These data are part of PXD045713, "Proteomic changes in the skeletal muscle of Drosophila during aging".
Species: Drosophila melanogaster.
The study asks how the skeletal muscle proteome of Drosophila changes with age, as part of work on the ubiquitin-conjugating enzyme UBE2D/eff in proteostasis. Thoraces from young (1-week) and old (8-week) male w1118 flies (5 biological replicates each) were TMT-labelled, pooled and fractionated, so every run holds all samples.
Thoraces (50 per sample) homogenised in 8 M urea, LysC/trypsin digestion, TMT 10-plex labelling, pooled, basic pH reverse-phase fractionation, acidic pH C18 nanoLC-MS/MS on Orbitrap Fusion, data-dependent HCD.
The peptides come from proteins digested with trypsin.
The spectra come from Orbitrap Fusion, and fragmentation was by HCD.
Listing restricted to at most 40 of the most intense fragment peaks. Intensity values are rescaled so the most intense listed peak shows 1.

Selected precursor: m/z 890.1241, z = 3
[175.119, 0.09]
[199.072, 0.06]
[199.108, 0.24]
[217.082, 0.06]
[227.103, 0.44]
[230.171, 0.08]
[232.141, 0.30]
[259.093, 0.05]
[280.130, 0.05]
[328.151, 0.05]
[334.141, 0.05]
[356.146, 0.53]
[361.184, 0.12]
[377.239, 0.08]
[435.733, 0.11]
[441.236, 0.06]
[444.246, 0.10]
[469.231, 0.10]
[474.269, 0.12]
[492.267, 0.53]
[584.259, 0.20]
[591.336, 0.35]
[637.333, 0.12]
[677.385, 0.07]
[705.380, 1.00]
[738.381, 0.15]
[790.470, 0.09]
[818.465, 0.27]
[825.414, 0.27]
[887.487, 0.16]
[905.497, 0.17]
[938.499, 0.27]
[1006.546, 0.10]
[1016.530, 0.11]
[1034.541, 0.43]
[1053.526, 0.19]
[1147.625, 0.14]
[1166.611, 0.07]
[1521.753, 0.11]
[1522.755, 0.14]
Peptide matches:
1) [TMT6plex]-FDVNISELPEEIDLSTYIEGR (almost certain, 99%)
Precursor mass error: +0.8 ppm; Intensity explained: 94%; Neutral mass: 2667.350 Da; Order not shown by the fragments: P9-E11
Peak labels:
b4+ 705.380
b2+ 492.267
int. PEE 356.146
int. PE 227.103
b7+ 1034.541
b3+ 591.336
y2+ 232.141
y8+ 938.499
y7+ 825.414
b5+ 818.465
int. PE-CO 199.108
int. PEEID 584.259
y9+ 1053.526
b6+ 905.497
b6-H2O+ 887.487
y6+ 738.381
y13+ isotope 1522.755
b8+ 1147.625
y3+ 361.184
y4+ 474.269
y5+ 637.333
b7-H2O+ 1016.530
y13+ 1521.753
int. ELPE 469.231
a7+ 1006.546
a5+ 790.470
y1+ 175.119
b1+ 377.239
intact tag 230.171
y10+ 1166.611
a4+ 677.385
int. SE 217.082
int. SE-H2O 199.072
int. EE 259.093